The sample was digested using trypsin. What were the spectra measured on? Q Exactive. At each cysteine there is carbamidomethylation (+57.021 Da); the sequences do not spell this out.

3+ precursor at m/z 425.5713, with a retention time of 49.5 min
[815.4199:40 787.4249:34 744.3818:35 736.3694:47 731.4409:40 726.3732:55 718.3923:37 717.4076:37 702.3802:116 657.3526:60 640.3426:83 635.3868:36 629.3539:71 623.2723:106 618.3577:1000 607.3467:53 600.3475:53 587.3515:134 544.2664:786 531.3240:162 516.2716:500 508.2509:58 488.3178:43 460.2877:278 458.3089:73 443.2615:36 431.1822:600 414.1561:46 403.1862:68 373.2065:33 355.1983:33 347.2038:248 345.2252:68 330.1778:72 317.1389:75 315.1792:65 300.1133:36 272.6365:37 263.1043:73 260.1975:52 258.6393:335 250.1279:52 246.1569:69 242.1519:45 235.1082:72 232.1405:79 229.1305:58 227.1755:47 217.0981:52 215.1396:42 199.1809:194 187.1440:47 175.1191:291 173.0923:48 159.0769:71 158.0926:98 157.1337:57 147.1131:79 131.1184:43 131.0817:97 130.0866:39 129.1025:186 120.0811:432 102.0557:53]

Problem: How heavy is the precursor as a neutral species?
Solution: The calculation (m/z − 1.00728) × 3 returns 1273.692 Da.

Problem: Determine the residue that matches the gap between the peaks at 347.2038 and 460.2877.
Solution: The match is leucine or isoleucine (L/I): gap 113.0839, residue mass 113.0841.

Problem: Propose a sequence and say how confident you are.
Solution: CRNIISALTAR
P(correct): 0.99

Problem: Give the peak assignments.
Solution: internal SA-CO (131.0817), y1-NH3 (158.0926), internal SA (159.0769), internal TA (173.0923), y1 (175.1191), internal LT-CO (187.1440), internal II-CO (199.1809), internal LT (215.1396), internal II (227.1755), y2-NH3 (229.1305), y2 (246.1569), b4++ (272.6365), b2-NH3 (300.1133), b2 (317.1389), y3-NH3 (330.1778), y3 (347.2038), internal SALT (373.2065), a3 (403.1862), b3-NH3 (414.1561), b3 (431.1822), y4-NH3 (443.2615), y4 (460.2877), a4 (516.2716), y5 (531.3240), b4 (544.2664), y6-H2O (600.3475), y6 (618.3577), a5 (629.3539), b5 (657.3526), b6-H2O (726.3732), y7 (731.4409), b6 (744.3818), a7 (787.4249), b7 (815.4199)

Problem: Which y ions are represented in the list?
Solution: y1, y2, y3, y4, y5, y6 and y7.

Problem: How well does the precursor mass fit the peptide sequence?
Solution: Calculated m/z 425.5714 implies an error of -0.3 ppm.

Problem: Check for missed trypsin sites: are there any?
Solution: 1; cleavage was missed after R2.

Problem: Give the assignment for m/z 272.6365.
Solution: m/z 272.6365, ion b4++, the first 4 residues (CRNI), charge 2+.